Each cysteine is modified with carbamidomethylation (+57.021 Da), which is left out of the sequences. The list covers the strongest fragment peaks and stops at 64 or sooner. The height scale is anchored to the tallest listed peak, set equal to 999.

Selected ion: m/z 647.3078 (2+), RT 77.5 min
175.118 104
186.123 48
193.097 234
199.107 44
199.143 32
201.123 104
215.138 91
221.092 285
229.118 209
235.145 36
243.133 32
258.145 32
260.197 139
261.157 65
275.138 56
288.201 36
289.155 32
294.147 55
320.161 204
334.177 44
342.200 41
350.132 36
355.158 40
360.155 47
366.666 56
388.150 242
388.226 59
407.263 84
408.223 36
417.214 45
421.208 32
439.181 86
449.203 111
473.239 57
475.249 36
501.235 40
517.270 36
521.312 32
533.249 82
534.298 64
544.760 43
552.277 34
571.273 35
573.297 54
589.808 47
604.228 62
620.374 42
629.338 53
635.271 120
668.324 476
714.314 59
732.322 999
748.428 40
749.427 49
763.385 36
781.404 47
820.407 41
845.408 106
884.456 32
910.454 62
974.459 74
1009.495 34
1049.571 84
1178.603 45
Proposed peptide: GYVELPPEDM(ox)K (0.99)
Chemical formula: C57H88N12O20S
Precursor error: +4.0 ppm
Backbone bonds with an ion: 6 of 10
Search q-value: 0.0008
Taxon: Aquifex aeolicus
Fragment ions:
* 294.147 = y2+
* 635.271 = y5+
* 732.322 = y6+
* 366.666 = y6++
* 845.408 = y7+
* 974.459 = y8+
* 221.092 = b2+
* 320.161 = b3+
* 449.203 = b4+
* 571.273 = y5-CH4SO+
* 668.324 = y6-CH4SO+
* 714.314 = y6-H2O+
* 910.454 = y8-CH4SO+
* 193.097 = a2+
* 421.208 = a4+
* 342.200 = int VEL
* 439.181 = int PPED

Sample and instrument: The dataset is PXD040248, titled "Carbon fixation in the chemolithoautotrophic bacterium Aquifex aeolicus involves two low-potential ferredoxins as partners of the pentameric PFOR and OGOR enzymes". Species of origin: Aquifex aeolicus. Sample details: strain: VF5; material: cells; medium: SME mineral medium with thiosulfate under H2/CO2; time: late exponential phase; extract: total protein extract (5% SDS), S-Trap digestion. Digestion was done with trypsin. The fragmentation method was HCD, and the measurements were made on Q Exactive.